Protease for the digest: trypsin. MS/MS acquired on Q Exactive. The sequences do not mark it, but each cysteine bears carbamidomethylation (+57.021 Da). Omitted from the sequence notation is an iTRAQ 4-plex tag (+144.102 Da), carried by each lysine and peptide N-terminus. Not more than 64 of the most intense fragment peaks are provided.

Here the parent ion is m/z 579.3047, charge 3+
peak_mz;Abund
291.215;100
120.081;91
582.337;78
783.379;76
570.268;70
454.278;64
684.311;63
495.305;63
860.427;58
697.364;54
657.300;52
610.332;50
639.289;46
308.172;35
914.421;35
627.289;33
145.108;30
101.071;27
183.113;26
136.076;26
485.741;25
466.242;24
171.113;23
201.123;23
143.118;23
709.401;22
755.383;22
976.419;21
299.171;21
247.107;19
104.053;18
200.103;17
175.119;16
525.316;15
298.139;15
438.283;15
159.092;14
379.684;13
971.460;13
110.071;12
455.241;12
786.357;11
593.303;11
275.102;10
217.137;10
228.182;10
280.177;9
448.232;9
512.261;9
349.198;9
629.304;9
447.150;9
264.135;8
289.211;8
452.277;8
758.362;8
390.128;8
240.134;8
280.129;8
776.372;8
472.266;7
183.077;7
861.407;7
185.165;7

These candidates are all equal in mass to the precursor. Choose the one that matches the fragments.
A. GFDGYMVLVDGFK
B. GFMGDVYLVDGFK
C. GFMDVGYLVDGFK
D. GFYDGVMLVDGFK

D, peptide GFYDGVMLVDGFK.

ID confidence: very high
Marked peaks: 104.053 -> Imm-M; 120.081 -> Imm-F; 136.076 -> Imm-Y; 145.108 -> tag ion; 291.215 -> y1; 349.198 -> b2; 438.283 -> y2; 495.305 -> y3; 512.261 -> b3; 593.303 -> y4-NH3; 610.332 -> y4; 627.289 -> b4; 684.311 -> b5; 709.401 -> y5; 755.383 -> a6; 783.379 -> b6; 914.421 -> b7